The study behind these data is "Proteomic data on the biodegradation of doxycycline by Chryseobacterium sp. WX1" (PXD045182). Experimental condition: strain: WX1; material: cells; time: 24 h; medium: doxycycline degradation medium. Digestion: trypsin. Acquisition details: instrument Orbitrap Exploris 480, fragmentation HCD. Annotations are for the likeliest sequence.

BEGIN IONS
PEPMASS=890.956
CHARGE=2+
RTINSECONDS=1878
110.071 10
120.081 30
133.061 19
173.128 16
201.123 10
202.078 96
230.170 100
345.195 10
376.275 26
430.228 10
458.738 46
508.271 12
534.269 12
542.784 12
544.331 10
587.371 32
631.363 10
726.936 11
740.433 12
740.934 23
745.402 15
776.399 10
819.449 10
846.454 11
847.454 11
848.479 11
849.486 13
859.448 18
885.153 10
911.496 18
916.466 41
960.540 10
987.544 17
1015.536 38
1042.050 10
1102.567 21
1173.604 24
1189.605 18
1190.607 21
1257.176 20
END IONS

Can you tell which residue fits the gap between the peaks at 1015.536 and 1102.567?
The peaks are 87.031 apart, matching serine (S) with residue mass 87.032.

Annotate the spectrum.
120.081 is immonium F; 133.061 is y1; 230.170 is cleaved tag; 544.331 is b4; 631.363 is b5; 745.402 is b6; 859.448 is b7; 916.466 is b8; 987.544 is a9; 1015.536 is b9; 1102.567 is b10; 1173.604 is b11

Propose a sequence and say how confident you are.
{"(tmt)-GVGTSNNGVSAFGASIN": 0.99}

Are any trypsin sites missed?
Zero missed sites.

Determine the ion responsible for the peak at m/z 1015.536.
The annotation at m/z 1015.536 is b9, which stands for the first 9 residues (GVGTSNNGV), charge 1+.

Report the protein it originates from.
TonB-dependent receptor (AOB46_09470, A0A0N0ZX35, Chryseobacterium indologenes), residues 133 to 149; number of other genes with the same peptide: 1.

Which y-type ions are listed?
y1.